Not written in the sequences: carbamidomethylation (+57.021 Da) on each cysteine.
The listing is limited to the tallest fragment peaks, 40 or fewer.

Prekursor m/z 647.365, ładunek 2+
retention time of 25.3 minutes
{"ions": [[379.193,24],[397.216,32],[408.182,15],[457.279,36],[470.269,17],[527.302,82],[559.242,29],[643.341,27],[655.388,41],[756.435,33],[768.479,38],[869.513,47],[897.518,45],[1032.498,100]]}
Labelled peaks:
470.269 → y4
527.302 → y5
655.388 → y6
768.479 → y7
897.518 → y8
397.216 → b4
379.193 → b4-H2O
Suggested sequence: [Gln->pyro-Glu]-QVSVELKGPPTR [0.90]
Elemental formula: C57H96N16O18
Monoisotopic mass: 1292.7089 Da
Explained intensity: 49%
Cleavages seen: 5 of 11
Measured neutral mass: 1292.715 Da

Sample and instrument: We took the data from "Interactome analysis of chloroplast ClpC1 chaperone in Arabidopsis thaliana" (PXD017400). Sample: Arabidopsis thaliana. Conditions of this sample: material: rosette leaf, StrepTactin affinity eluate. Digestion was done with trypsin. Note that the instrument was Q Exactive.